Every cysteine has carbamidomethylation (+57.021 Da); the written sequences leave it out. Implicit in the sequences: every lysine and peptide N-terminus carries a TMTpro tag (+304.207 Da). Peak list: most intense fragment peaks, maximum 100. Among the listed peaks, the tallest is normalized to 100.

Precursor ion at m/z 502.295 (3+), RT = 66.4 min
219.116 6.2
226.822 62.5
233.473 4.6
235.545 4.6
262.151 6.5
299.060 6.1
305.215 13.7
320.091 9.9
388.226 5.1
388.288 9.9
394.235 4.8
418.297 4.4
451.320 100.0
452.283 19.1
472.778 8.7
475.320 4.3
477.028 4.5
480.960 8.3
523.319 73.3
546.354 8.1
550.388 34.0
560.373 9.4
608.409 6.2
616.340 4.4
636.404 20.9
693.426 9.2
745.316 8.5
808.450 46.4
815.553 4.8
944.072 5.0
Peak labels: 305.215 [tag ion] | 320.091 [int. GDM(ox)] | 451.320 [y1] | 452.283 [b1] | 480.960 [parent-64(3+)] | 523.319 [b2] | 550.388 [y2] | 608.409 [a3] | 636.404 [b3] | 693.426 [b4] | 808.450 [b5]
Peptide call: FAIGDM(ox)VK [0.99]
Modifications: oxidation on M6 | Formula: C56[13C]14H115N11[15N]4O18S | Monoisotopic mass: 1503.8616 Da | Explained intensity: 66% | Bonds covered: 7 of 7 | Measured neutral mass: 1503.863 Da

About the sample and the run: Derived from Bdellovibrio bacteriovorus HD100. Recorded for this sample: strain: HD100 and K-12 MG1655; material: cell pellet; genotype: wild type; medium: Ca/HEPES buffer. Protease used: trypsin. Data were collected on Orbitrap Fusion Lumos.